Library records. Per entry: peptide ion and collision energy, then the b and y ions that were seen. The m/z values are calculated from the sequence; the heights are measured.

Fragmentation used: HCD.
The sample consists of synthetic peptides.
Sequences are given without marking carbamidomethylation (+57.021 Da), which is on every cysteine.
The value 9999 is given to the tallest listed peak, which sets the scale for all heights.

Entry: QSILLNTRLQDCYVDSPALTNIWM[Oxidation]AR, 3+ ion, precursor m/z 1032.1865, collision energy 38
-----
(1819.9008 | 676) = b15
(1605.8053 | 572) = b13
(1390.6783 | 1202) = y12
(1351.6840 | 652) = b23²⁺
(1282.7114 | 2026) = b11
(1275.6514 | 740) = y11
(1188.6194 | 1523) = y10
(1167.6844 | 1087) = b10
(1091.5667 | 827) = y9
(1020.5295 | 1660) = y8
(1002.4964 | 464) = b17²⁺
(926.5418 | 982) = b8
(907.4454 | 2946) = y7
(806.3978 | 1390) = y6
(692.3549 | 1096) = y5
(594.8134 | 470) = y10²⁺
(579.2708 | 2927) = y4
(442.2660 | 2441) = b4
(393.1915 | 976) = y3
(329.1819 | 9999) = b3
(246.1561 | 2553) = y2
(216.0979 | 7890) = b2
(175.1190 | 4357) = y1
-----

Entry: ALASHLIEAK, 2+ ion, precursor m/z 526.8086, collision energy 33
-----
(906.5043 | 2878) = b9
(868.4887 | 5659) = y8
(835.4672 | 1899) = b8
(797.4516 | 3159) = y7
(710.4196 | 1601) = y6
(706.4246 | 882) = b7
(593.3406 | 2431) = b6
(573.3607 | 1734) = y5
(491.2900 | 2527) = y9²⁺
(480.2565 | 965) = b5
(460.2766 | 1888) = y4
(434.7480 | 3305) = y8²⁺
(399.2294 | 1894) = y7²⁺
(355.7134 | 1412) = y6²⁺
(256.1656 | 935) = b3
(218.1499 | 5141) = y2
(185.1284 | 4648) = b2
(147.1128 | 9999) = y1
-----

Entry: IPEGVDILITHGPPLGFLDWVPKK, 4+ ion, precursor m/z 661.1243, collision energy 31
-----
(1089.6091 | 1213) = y9
(1073.6066 | 562) = y19²⁺
(993.0408 | 1246) = b19²⁺
(959.5511 | 768) = y17²⁺
(885.5193 | 1976) = y7
(878.9852 | 3598) = b17²⁺
(846.4670 | 905) = y15²⁺
(843.4686 | 1667) = y23³⁺
(837.4716 | 1421) = b8
(832.4614 | 3398) = b23³⁺
(805.4510 | 4580) = b16²⁺
(795.9432 | 796) = y14²⁺
(772.4352 | 6762) = y6
(727.4138 | 1150) = y13²⁺
(724.3876 | 1770) = b7
(698.9030 | 1023) = y12²⁺
(671.8719 | 1629) = b13²⁺
(657.4083 | 3442) = y5
(623.3455 | 2693) = b12²⁺
(611.3035 | 1335) = b6
(594.8348 | 361) = b11²⁺
(545.3082 | 1110) = y9²⁺
(516.7975 | 883) = y8²⁺
(496.2766 | 770) = b5
(471.3289 | 2433) = y4
(443.2633 | 2351) = y7²⁺
(397.2082 | 355) = b4
(386.7213 | 1185) = y6²⁺
(372.2605 | 9999) = y3
(340.1867 | 841) = b3
(329.2078 | 834) = y5²⁺
(275.2078 | 637) = y2
(211.1441 | 2199) = b2
(147.1128 | 2258) = y1
-----

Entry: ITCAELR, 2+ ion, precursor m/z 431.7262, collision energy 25
-----
(749.3610 | 5976) = y6
(648.3134 | 9999) = y5
(488.2827 | 3083) = y4
(446.2068 | 45) = b4
(417.2456 | 837) = y3
(375.1842 | 2138) = y6²⁺
(324.6603 | 1727) = y5²⁺
(288.2030 | 496) = y2
(215.1390 | 2180) = b2
(175.1190 | 470) = y1
-----

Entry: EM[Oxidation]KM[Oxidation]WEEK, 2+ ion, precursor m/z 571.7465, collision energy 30
-----
(866.4077 | 3484) = y6
(738.3127 | 3056) = y5
(591.2773 | 2912) = y4
(507.2252 | 3276) = y7²⁺
(405.1980 | 2008) = y3
(276.1554 | 6391) = y2
(147.1128 | 9999) = y1
-----

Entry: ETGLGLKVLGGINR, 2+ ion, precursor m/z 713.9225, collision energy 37
-----
(1196.7473 | 1500) = y12
(1139.7260 | 524) = y11
(1026.6418 | 7607) = y10
(1025.5990 | 133) = b11
(969.6204 | 2201) = y9
(911.5560 | 170) = b9
(856.5363 | 8549) = y8
(798.4720 | 729) = b8
(728.4413 | 9999) = y7
(649.4012 | 917) = y13²⁺
(629.3729 | 9062) = y6
(598.8773 | 885) = y12²⁺
(571.3086 | 403) = b6
(570.3666 | 458) = y11²⁺
(516.2889 | 5390) = y5
(513.8246 | 477) = y10²⁺
(459.2674 | 810) = y4
(458.2245 | 745) = b5
(428.7718 | 921) = y8²⁺
(401.2031 | 121) = b4
(289.1619 | 604) = y2
(288.1190 | 1965) = b3
(231.0975 | 600) = b2
(175.1190 | 1767) = y1
-----

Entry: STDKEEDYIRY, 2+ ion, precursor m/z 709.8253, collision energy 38
-----
(1230.5637 | 2158) = y9
(1115.5367 | 2385) = y8
(987.4418 | 9999) = y7
(968.3843 | 172) = b8
(858.3992 | 7387) = y6
(805.3210 | 243) = b7
(729.3566 | 3530) = y5
(690.2941 | 267) = b6
(666.3093 | 184) = y10²⁺
(619.2884 | 461) = b10²⁺
(615.7855 | 405) = y9²⁺
(614.3297 | 7060) = y4
(561.2515 | 1421) = b5
(558.2720 | 884) = y8²⁺
(451.2664 | 3134) = y3
(432.2089 | 268) = b4
(365.1819 | 586) = y5²⁺
(338.1823 | 1378) = y2
(189.0870 | 1514) = b2
(182.0812 | 1199) = y1
-----

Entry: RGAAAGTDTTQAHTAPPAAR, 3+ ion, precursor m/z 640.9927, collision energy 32
-----
(1410.6720 | 270) = b15
(1101.5283 | 6352) = b12
(1030.4912 | 2002) = b11
(1019.5381 | 468) = y10
(902.4326 | 1876) = b10
(891.4796 | 1994) = y9
(882.9348 | 342) = y19²⁺
(873.9295 | 341) = b19²⁺
(838.4109 | 363) = b18²⁺
(820.4424 | 4875) = y8
(801.3849 | 1090) = b9
(783.3870 | 837) = y16²⁺
(705.8397 | 2739) = b15²⁺
(700.3373 | 3845) = b8
(683.3835 | 9999) = y7
(670.3211 | 3872) = b14²⁺
(619.7972 | 3745) = b13²⁺
(611.3204 | 2043) = y12²⁺
(585.3104 | 724) = b7
(582.3358 | 6943) = y6
(551.2678 | 1404) = b12²⁺
(515.7493 | 366) = b11²⁺
(511.2987 | 8349) = y5
(484.2627 | 304) = b6
(451.7200 | 549) = b10²⁺
(446.2434 | 939) = y9²⁺
(427.2412 | 496) = b5
(414.2459 | 519) = y4
(410.7249 | 3486) = y8²⁺
(401.1961 | 645) = b9²⁺
(356.2041 | 319) = b4
(285.1670 | 738) = b3
(175.1190 | 1243) = y1
-----

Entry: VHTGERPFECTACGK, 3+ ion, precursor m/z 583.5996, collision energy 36
-----
(1069.4441 | 972) = y9
(1053.5112 | 568) = b9
(825.3229 | 984) = y7
(756.8322 | 6655) = y13²⁺
(706.3083 | 2832) = y12²⁺
(696.2803 | 764) = y6
(536.2497 | 947) = y5
(535.2257 | 414) = y9²⁺
(435.2020 | 1165) = y4
(364.1649 | 4384) = y3
(338.1823 | 441) = b3
(237.1346 | 9999) = b2
(204.1343 | 4406) = y2
(147.1128 | 2053) = y1
-----

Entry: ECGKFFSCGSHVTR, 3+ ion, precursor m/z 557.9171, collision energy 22
-----
(903.4101 | 565) = y8
(816.3781 | 533) = y7
(698.7923 | 413) = b12²⁺
(691.8353 | 9999) = y12²⁺
(663.3246 | 1083) = y11²⁺
(656.3475 | 2634) = y6
(649.2581 | 1149) = b11²⁺
(599.2771 | 5248) = y10²⁺
(525.7429 | 2085) = y9²⁺
(512.2939 | 2210) = y4
(475.1969 | 485) = b4
(452.2087 | 1909) = y8²⁺
(408.6927 | 1334) = y7²⁺
(375.2350 | 1568) = y3
(347.1020 | 468) = b3
(328.6774 | 1032) = y6²⁺
(300.1666 | 522) = y5²⁺
(290.0805 | 2334) = b2
(276.1666 | 1237) = y2
(256.6506 | 1582) = y4²⁺
(175.1190 | 936) = y1
-----